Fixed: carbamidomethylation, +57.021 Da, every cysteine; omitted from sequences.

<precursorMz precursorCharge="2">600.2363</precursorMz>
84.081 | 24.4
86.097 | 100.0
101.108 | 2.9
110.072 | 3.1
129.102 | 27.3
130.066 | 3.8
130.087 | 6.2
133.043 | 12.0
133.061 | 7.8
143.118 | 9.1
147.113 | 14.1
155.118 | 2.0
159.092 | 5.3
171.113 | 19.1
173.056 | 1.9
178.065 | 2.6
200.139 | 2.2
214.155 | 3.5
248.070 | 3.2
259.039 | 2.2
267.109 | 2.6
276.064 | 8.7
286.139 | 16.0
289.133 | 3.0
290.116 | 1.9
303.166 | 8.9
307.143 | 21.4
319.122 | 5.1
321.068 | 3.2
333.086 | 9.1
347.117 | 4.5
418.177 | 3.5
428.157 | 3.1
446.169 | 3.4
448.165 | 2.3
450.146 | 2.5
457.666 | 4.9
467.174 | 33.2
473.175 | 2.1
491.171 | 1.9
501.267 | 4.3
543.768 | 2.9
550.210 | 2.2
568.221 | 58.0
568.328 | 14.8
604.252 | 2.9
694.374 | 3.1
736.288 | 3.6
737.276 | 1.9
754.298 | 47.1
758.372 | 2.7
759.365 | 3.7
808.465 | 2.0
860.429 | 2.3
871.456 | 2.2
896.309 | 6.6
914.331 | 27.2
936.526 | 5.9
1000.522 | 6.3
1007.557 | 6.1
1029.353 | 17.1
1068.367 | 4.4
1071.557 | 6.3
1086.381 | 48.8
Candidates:
* LGDCWTCCK	confident
Modifications: only the fixed ones | Calculated monoisotopic mass: 1198.4569 Da | Precursor error: +0.9 ppm | Matched intensity: 83% | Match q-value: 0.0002 | Source protein: Uncharacterized protein (SMACR_05197, A0A8S8ZSJ1) | Protein's organism: Sordaria macrospora
Explained peaks: 86.10 [L/I immonium], 568.22 [y4], 1086.38 [y8], 754.30 [y5], 467.17 [y3], 129.10 [y1-H2O], 914.33 [y6], 84.08 [K-NH3 immonium], 307.14 [y2], 171.11 [b2], 1029.35 [y7], 286.14 [b3], 147.11 [y1], 133.04 [C(cam) immonium], 143.12 [a2], 333.09 [internal GDC], 276.06 [internal DC], 130.09 [y1-NH3], 159.09 [W immonium], 319.12 [internal CW-CO], 457.67 [y6++], 347.12 [internal CW], 1068.37 [y8-H2O], 736.29 [y5-H2O], 418.18 [a4], 446.17 [b4], 248.07 [internal DC-CO], 321.07 [internal CC], 428.16 [b4-H2O], 289.13 [y2-H2O], 101.11 [K immonium], 450.15 [y3-NH3], 448.17 [internal CWT], 550.21 [y4-H2O], 290.12 [y2-NH3], 737.28 [y5-NH3], 173.06 [internal GD]

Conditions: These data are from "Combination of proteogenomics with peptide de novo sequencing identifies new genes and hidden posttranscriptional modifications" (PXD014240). Derived from Sordaria macrospora. The sample: strain: R19027 (wild type); genotype: wild type; genome: PRJNA391581; material: mycelium; time: 7 days; medium: BMM liquid medium; method: trypsin digestion, pH 8. The enzyme used for digestion was trypsin.